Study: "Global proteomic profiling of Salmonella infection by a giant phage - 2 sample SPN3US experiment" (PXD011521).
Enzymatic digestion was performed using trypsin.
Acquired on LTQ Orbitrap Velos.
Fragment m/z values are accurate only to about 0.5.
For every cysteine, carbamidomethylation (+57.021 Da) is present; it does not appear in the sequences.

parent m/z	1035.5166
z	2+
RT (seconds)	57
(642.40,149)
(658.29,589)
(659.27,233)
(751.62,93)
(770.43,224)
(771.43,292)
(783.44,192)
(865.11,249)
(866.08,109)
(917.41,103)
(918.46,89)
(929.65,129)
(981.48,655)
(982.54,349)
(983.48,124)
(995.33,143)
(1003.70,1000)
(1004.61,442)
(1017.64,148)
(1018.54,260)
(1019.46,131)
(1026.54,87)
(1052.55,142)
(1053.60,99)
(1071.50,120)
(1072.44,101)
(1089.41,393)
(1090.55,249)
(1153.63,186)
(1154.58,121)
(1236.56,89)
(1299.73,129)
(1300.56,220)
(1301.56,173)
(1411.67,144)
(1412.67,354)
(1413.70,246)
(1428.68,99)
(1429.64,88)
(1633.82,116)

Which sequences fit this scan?
LVEYHQM[Oxidation]TAPLIGYYQK (99%)

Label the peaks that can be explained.
642.40 [b5], 658.29 [y5], 659.27 [y5 M+1], 770.43 [b6], 771.43 [y6], 783.44 [y13^2], 865.11 [y14^2], 917.41 [b7], 929.65 [y15^2], 981.48 [y8], 982.54 [y8 M+1], 1018.54 [b8], 1019.46 [b8 M+1], 1026.54 [precursor-H2O^2], 1052.55 [y9], 1053.60 [y9 M+1], 1071.50 [b9-H2O], 1089.41 [b9], 1090.55 [b9 M+1], 1153.63 [y10], 1154.58 [y10 M+1], 1299.73 [b11], 1300.56 [y11], 1301.56 [y11 M+1], 1411.67 [y12-NH3], 1412.67 [b12], 1413.70 [b12 M+1], 1428.68 [y12], 1429.64 [y12 M+1]

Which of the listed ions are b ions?
b5, b6, b7, b8, b9, b11 and b12.

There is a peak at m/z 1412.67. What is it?
The ion b12 gives the peak at m/z 1412.67; it corresponds to the first 12 residues (LVEYHQMTAPLI), charge 1+.